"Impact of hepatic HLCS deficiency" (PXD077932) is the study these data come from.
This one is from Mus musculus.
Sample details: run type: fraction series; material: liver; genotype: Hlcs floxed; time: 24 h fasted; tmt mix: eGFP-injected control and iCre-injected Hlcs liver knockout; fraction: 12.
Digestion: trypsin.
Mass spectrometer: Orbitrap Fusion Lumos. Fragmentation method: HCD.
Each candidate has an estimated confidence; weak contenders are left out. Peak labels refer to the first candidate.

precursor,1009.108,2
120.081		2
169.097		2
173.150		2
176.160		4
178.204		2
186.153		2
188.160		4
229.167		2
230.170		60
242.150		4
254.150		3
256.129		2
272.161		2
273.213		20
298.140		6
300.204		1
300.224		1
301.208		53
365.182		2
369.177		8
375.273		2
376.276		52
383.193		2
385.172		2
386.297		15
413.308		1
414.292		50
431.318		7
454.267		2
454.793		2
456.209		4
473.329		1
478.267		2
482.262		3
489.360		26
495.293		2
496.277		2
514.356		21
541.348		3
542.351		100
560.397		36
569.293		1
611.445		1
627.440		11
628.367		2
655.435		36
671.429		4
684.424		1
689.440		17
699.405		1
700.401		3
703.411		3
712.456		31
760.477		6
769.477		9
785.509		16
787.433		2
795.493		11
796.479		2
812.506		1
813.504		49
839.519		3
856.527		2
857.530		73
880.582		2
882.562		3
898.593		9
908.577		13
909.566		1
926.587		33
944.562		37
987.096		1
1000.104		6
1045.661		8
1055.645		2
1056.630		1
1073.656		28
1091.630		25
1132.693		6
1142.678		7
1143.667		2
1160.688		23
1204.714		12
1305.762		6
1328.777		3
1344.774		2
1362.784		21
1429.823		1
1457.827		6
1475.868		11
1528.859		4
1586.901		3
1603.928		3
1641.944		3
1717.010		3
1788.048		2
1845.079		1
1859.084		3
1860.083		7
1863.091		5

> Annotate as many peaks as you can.
120.081 is immonium F | 169.097 is internal PA | 230.170 is whole tag | 242.150 is internal LQ | 254.150 is internal LGT-H2O | 256.129 is internal SPA | 272.161 is internal LGT | 273.213 is a1 | 298.140 is internal PAE | 301.208 is b1 | 369.177 is internal PAEA | 376.276 is y1 | 385.172 is internal SPAE | 386.297 is a2 | 414.292 is b2 | 482.262 is internal PAEAL | 489.360 is y2 | 514.356 is a3 | 542.351 is b3 | 560.397 is y3 | 627.440 is a4 | 655.435 is b4 | 671.429 is y4-H2O | 689.440 is y4 | 712.456 is b5 | 760.477 is y5 | 785.509 is a6 | 795.493 is b6-H2O | 796.479 is b6-NH3 | 813.504 is b6 | 839.519 is y6-H2O | 857.530 is y6 | 898.593 is a7 | 908.577 is b7-H2O | 909.566 is b7-NH3 | 926.587 is b7 | 944.562 is y7 | 1000.104 is parent-H2O^2 | 1045.661 is a8 | 1055.645 is b8-H2O | 1056.630 is b8-NH3 | 1073.656 is b8 | 1091.630 is y8 | 1132.693 is a9 | 1142.678 is b9-H2O | 1143.667 is b9-NH3 | 1160.688 is b9 | 1204.714 is y9 | 1305.762 is y10 | 1328.777 is b11 | 1344.774 is y11-H2O | 1362.784 is y11 | 1429.823 is a12 | 1457.827 is b12 | 1475.868 is y12 | 1528.859 is b13 | 1586.901 is y13-NH3 | 1603.928 is y13 | 1641.944 is b14 | 1717.010 is y14

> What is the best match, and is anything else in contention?
[TMT6plex]-ALQLGTLFSPAEALK[TMT6plex], probability 99%

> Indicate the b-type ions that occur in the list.
b1, b2, b3, b4, b5, b6, b7, b8, b9, b11, b12, b13 and b14.

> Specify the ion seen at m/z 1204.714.
The ion y9 gives the peak at m/z 1204.714; it corresponds to the last 9 residues (LFSPAEALK), charge 1+.

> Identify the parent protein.
Enoyl-CoA delta isomerase 1, mitochondrial (Eci1, P42125), residues 192 to 206.

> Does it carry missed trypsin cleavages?
Zero missed sites.